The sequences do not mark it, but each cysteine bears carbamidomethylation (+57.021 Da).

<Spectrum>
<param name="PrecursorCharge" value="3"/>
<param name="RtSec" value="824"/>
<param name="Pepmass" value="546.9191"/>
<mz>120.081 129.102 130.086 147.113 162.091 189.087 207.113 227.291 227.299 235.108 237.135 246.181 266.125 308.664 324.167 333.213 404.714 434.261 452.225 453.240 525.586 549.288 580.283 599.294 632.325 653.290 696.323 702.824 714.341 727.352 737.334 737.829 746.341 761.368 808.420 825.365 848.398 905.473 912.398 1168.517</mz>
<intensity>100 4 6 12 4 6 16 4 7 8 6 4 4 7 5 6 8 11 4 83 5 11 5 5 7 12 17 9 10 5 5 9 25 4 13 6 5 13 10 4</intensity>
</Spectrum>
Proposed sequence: FSVHQQSEM[+15.9949]DTSVK (99%)
Matched intensity: 70%
Bonds covered: 13 of 13
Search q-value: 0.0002
Protein: Integrin alpha-V (ITGAV, P06756)
Residues: 729-742
Neutral mass: 1637.735 Da
Order taken from the database: none
Peak assignments: 120.08 [imm F] | 746.34 [y13^2] | 696.32 [y6] | 207.11 [a2] | 653.29 [y11^2] | 147.11 [y1] | 549.29 [y5] | 434.26 [y4] | 714.34 [y13-CH4SO^2] | 912.40 [y8] | 737.83 [y13-H2O^2 M+1] | 702.82 [y12^2] | 235.11 [b2] | 632.33 [y6-CH4SO] | 189.09 [int. TS] | 825.37 [y7] | 237.14 [int. VH] | 333.21 [y3] | 130.09 [y1-NH3] | 727.35 [b6] | 599.29 [b5] | 525.59 [prec-CH4SO^3] | 737.33 [y13-H2O^2] | 324.17 [int. SVH] | 848.40 [y8-CH4SO] | 452.23 [int. SVHQ] | 1168.52 [y10] | 129.10 [y1-H2O] | 761.37 [y7-CH4SO] | 246.18 [y2] | 266.13 [int. HQ]

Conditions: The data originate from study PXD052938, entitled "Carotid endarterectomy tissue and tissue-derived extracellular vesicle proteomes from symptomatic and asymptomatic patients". Taxon: Homo sapiens. Proteins were cut into peptides with trypsin. Setup: Orbitrap Exploris 480, HCD.